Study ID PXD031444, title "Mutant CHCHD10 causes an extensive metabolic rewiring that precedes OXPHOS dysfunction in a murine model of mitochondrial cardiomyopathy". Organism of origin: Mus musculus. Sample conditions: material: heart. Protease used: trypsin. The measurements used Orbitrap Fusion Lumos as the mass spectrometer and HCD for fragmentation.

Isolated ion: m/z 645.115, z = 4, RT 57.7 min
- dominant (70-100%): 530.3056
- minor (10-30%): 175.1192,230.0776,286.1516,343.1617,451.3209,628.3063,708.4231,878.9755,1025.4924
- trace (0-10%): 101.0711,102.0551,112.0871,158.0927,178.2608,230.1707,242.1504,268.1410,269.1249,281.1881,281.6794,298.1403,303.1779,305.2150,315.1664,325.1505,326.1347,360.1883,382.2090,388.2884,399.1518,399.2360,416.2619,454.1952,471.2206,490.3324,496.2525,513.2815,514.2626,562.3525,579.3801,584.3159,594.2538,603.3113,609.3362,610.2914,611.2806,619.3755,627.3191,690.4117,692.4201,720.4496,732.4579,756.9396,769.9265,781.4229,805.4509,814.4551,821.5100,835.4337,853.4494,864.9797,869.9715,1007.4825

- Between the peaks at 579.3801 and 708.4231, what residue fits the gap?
  The gap equals 129.0430 and corresponds to glutamate (E), which has a residue mass of 129.0426.

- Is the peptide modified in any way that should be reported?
  Yes, modified as follows: a TMTpro tag on K12 and a TMTpro tag on K17.

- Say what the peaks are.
  451.32  y1
579.38  y2
708.42  y3
821.51  y4
514.26  b4
853.45  b7
1025.49  b9
814.46  b12++
878.98  b13++
562.35  y2-NH3
281.68  y2-NH3++
690.41  y3-H2O
496.25  b4-H2O
609.34  b5-H2O
835.43  b7-H2O
1007.48  b9-H2O
805.45  b12-H2O++
869.97  b13-H2O++
102.06  a1
343.16  GDLG internal
399.15  PEGD internal
619.38  GK(+304.21)E internal
732.46  LGK(+304.21)E internal
101.07  imm. Q
112.09  imm. R-NH3
305.22  whole tag

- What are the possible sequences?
  EDLRLPEGDLGK(+304.21)EIEQK(+304.21) - firm

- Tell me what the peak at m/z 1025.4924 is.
  You are looking at b9 at m/z 1025.4924, which corresponds to the first 9 residues (EDLRLPEGD), charge 1+.

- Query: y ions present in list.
  y1, y2, y3 and y4.